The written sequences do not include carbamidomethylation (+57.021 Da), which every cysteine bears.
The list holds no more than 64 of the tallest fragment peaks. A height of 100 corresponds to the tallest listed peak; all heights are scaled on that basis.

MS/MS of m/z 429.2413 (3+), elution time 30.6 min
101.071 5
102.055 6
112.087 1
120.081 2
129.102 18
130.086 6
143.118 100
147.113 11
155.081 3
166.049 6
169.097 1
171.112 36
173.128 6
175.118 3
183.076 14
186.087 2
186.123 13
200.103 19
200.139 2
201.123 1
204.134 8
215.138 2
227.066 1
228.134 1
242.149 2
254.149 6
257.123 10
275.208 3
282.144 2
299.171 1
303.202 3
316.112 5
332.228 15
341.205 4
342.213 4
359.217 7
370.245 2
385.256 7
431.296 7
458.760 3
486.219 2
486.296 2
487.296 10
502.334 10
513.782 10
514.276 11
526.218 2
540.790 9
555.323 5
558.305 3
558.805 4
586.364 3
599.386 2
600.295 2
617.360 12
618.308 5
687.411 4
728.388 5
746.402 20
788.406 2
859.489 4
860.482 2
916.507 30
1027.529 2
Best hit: AVAQGIEDAVGKK [confident, 99%]
Modified residues: none | Chemical formula: C55H96N16O19 | Mass error: -1.3 ppm | Matched intensity: 73% | Measured neutral mass: 1284.702 Da | Order taken from the database: A1-V2
Ions assigned: imm. Q = 101.071, imm. E = 102.055, y1-H2O = 129.102, y1-NH3 = 130.086, a2 = 143.118, y1 = 147.113, b2 = 171.112, int(QG) = 186.087, int(GK) = 186.123, int(AQ) = 200.103, int(AVG) = 228.134, b3 = 242.149, int(AQG) = 257.123, y2 = 275.208, int(VAQ) = 299.171, int(EDA) = 316.112, y3 = 332.228, y4 = 431.296, y9++ = 458.760, y5 = 502.334, y10-H2O++ = 513.782, y10-NH3++ = 514.276, y11++ = 558.305, y11++ M+1 = 558.805, y6 = 617.360, y7-H2O = 728.388, y7 = 746.402, y8 = 859.489, y9 = 916.507

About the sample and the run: Enzymatic digestion was performed using trypsin. Spectra were acquired on Q Exactive.